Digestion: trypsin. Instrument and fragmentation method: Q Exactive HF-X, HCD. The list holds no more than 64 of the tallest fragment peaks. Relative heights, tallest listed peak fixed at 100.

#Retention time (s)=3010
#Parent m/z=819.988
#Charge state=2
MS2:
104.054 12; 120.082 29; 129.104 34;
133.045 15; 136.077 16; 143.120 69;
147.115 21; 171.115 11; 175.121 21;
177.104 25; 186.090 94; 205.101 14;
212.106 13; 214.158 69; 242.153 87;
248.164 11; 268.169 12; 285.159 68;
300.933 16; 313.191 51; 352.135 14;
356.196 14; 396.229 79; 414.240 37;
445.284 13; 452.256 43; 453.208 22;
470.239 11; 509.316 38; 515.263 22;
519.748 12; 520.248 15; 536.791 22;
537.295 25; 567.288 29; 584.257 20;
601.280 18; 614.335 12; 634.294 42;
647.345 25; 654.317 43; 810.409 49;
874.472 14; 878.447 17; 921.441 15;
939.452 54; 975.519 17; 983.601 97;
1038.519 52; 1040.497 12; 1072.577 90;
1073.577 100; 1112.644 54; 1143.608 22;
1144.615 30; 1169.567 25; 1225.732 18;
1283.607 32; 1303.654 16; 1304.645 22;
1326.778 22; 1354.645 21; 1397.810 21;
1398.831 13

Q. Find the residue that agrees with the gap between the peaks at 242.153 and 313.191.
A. Delta = 71.038; match: alanine (A) (residue mass 71.037).

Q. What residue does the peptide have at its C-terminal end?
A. Lysine (K)

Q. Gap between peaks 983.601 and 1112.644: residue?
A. The observed gap, 129.043, agrees with the residue mass of glutamate (E), 129.043.

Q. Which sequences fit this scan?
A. [Carbamidomethyl]-LAATIEPTAVAVQAVK
Reliability: 90%
Other contenders: -

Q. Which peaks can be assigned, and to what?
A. 129.104 y1-H2O, 143.120 a1, 147.115 y1, 171.115 b1, 214.158 a2, 242.153 b2, 313.191 b3, 396.229 b4-H2O, 414.240 b4, 445.284 y4, 509.316 b5-H2O, 983.601 y10, 1112.644 y11, 1225.732 y12, 1326.778 y13, 1397.810 y14

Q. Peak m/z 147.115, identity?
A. mz=147.115; ion=y1; description=the last residue (K), charge 1+

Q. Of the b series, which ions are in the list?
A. b1, b2, b3 and b4.

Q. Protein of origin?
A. 2,3-butanediol dehydrogenase (KII88_05910, A0AB35G017, Leuconostoc gelidum), residues 146 to 161 (not unique: other genes encoding it, 1).